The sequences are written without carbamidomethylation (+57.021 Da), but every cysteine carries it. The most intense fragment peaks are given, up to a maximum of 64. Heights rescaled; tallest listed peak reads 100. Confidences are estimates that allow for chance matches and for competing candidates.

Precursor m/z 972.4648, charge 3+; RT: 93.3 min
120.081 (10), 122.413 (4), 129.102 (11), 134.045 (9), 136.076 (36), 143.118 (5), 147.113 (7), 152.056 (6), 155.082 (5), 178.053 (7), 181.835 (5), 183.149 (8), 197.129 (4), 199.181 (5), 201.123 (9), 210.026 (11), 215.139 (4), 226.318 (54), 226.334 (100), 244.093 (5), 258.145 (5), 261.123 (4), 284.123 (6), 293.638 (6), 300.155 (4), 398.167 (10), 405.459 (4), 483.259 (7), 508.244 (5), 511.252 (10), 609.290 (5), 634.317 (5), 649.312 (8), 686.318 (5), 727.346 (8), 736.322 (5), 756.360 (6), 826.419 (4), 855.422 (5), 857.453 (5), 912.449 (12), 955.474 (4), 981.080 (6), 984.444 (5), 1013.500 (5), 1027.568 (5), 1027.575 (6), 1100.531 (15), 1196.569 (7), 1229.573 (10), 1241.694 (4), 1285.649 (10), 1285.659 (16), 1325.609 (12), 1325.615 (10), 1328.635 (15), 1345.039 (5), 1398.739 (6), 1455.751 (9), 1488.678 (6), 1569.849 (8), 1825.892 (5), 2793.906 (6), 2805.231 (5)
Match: DPANIKWGDAGAEYVVESTGVFTTMEK
Posterior probability: 0.99
Monoisotopic mass: 2914.3695 Da | Precursor mass error: +1.1 ppm | Measured neutral mass: 2914.373 Da | Stretches of unproven order: D1-A3, K6-A12, T24-E26
Ions assigned:
120.081,immonium F
129.102,y1-H2O
136.076,immonium Y
147.113,y1
244.093,internal GDA
258.145,y2-H2O
284.123,b3
398.167,b4
483.259,a5
508.244,y4
511.252,b5
609.290,y5
736.322,b14-NH3²⁺
756.360,y6
855.422,y7
912.449,y8
1013.500,y9
1100.531,y10
1196.569,b12
1229.573,y11
1325.615,b13
1328.635,y12
1488.678,b14

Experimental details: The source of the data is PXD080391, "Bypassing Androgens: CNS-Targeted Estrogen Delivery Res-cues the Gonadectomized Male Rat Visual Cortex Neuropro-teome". The origin of the sample is Rattus norvegicus. Sample details: strain: Brown Norway; material: visual cortex. Proteolysis was carried out with trypsin. Spectra from Orbitrap Exploris 480.